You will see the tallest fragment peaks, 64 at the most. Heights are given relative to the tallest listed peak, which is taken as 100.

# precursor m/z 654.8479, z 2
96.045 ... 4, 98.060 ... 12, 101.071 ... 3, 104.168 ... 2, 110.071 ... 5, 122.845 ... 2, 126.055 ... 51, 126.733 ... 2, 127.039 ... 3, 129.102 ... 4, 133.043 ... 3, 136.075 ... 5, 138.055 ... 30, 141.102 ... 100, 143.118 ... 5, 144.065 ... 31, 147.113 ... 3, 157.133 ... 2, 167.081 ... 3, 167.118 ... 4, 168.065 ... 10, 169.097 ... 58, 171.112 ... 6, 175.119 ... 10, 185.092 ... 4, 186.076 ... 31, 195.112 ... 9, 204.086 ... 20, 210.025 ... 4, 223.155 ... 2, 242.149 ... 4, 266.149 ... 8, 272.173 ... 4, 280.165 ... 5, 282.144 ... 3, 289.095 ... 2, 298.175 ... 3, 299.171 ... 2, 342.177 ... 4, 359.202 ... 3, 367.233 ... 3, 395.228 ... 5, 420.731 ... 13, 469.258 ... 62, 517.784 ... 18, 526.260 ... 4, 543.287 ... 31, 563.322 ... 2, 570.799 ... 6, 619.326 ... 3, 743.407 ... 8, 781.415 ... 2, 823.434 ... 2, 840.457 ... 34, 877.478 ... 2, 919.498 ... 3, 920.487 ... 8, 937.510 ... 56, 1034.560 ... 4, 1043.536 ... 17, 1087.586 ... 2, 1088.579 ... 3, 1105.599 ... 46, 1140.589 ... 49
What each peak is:
* 138.055 = HexNAc fragment
* 141.102 = a2
* 144.065 = HexNAc fragment
* 167.081 = internal-PS-H2O
* 167.118 = internal-PP-CO
* 168.065 = HexNAc-2H2O
* 169.097 = b2
* 175.119 = y1
* 185.092 = internal-PS
* 186.076 = HexNAc-H2O
* 195.112 = internal-PP
* 204.086 = HexNAc
* 266.149 = b3
* 280.165 = internal-PSL-H2O
* 282.144 = internal-PPS
* 298.175 = internal-PSL
* 342.177 = y3-NH3
* 359.202 = y3
* 395.228 = internal-PPSL
* 420.731 = y8^2
* 469.258 = y9^2
* 517.784 = y10^2
* 526.260 = y5-NH3
* 543.287 = y5
* 563.322 = b6
* 743.407 = y7
* 823.434 = y8-NH3
* 840.457 = y8
* 919.498 = y9-H2O
* 920.487 = y9-NH3
* 937.510 = y9
* 1034.560 = y10
* 1105.599 = Y0
Match: APPPSLPSPSR with O-linked sugar of composition HexNAc1 (+203.079 Da) (unlocalised)
ID confidence: 90%

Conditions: The sample derives from Homo sapiens. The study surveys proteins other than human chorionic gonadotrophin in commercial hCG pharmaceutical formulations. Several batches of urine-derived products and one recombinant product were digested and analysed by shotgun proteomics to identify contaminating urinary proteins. The peptides come from proteins digested with trypsin. Mass spectrometer Q Exactive, fragmentation HCD.